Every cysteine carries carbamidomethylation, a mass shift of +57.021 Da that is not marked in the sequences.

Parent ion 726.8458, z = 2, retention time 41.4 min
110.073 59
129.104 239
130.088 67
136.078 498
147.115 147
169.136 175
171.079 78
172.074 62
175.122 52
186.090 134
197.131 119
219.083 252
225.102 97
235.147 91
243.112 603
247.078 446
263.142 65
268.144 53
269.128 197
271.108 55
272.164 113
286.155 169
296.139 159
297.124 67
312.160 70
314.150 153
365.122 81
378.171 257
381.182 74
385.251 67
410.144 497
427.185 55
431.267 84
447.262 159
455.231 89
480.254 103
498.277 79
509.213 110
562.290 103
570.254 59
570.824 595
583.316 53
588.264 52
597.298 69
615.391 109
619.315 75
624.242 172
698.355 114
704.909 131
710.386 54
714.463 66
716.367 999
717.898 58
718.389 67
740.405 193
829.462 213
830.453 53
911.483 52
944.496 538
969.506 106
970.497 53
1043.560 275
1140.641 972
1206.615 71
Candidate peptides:
- DMYVDIPGN[Deamidated]GKDK, very strong, 98%
PTMs: deamidation on N9
Elemental formula: C62H97N15O23S
Matched intensity: 41%
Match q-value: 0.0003
Observed mass: 1451.677 Da
Fragment matches:
y7 716.367
imm. Y 136.078
b3 410.144
b2 247.078
y10 1043.560
int YVD 378.171
a2 219.083
y1-H2O 129.104
b5 624.242
y4 447.262
y1 147.115
y7-H2O 698.355
b4 509.213
y5 562.290
int PGN[Deamidated]GK 455.231
y6 619.315
y11 1206.615
y1-NH3 130.088

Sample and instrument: The sample: material: bacterial cells; medium: meat simulation medium; time: exponential growth phase. Digest: trypsin. Measured on Q Exactive HF-X (HCD).